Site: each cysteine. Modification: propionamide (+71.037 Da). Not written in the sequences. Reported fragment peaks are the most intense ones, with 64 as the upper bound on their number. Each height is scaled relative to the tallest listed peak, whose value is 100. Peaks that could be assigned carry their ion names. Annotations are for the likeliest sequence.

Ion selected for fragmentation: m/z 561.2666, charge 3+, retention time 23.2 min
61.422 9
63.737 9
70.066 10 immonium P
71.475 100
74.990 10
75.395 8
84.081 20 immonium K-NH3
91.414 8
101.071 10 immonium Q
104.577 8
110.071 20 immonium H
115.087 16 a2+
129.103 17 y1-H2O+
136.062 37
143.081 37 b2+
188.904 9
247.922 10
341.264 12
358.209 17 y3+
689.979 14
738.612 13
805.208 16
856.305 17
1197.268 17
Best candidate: AAAHHYGAQCDKPNK
Chance of being right: 60%

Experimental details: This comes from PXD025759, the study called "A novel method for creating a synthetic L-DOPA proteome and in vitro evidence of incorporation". This sample is of Homo sapiens origin. Sample conditions: strain: SH-SY5Y; material: cell lysate tryptic digest (pooled, untreated cells); treatment: none (unconverted control digest); dose: none. Digested with trypsin. Acquisition instrument: Q Exactive.